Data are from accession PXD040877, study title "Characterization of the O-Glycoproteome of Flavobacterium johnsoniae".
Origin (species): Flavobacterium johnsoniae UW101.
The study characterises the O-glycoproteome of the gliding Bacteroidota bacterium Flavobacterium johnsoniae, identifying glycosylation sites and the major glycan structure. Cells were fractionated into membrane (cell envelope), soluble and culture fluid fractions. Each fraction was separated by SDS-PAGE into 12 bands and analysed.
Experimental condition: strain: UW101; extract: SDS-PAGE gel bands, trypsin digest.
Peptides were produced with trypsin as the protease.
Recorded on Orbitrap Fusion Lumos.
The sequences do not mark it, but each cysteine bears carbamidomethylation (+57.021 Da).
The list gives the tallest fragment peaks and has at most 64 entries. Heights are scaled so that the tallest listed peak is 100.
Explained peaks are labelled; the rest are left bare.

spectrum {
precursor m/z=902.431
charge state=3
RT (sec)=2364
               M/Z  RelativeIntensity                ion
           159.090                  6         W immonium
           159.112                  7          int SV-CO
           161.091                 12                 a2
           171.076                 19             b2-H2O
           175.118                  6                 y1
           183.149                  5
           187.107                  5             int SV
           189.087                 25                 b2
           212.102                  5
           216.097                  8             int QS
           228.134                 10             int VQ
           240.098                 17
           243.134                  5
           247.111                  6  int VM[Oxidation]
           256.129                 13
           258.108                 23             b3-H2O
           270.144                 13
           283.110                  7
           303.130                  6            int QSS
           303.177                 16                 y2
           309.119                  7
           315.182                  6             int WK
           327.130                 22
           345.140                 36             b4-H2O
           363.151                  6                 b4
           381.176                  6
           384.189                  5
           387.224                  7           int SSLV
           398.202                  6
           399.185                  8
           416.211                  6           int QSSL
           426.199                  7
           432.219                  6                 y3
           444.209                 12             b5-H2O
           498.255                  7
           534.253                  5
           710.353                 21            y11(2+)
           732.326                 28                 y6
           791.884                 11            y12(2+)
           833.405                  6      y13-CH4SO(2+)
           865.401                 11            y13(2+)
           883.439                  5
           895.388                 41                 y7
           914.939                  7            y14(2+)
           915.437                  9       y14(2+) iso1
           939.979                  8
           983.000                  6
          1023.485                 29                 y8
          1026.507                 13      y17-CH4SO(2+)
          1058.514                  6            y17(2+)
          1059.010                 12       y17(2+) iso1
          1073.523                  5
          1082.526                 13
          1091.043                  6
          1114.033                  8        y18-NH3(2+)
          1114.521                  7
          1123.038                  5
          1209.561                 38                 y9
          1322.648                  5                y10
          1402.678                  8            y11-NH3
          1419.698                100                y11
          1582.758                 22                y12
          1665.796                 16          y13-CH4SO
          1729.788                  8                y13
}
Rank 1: STSSVQSSLVM[Oxidation]YPIWKYGNEEQR (0.99)
PTMs: oxidation on M11; Formula: C118H181N31O40S; Share of listed intensity explained: 76%; Bonds covered: 15 of 22; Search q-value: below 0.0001; Protein match: glutaryl-CoA dehydrogenase (ETF) (Fjoh_1290, A5FKE5); Neutral mass: 2704.271 Da; Residues the ladder does not order: S1-T2, V5-Q6, S7-L9, G18-E20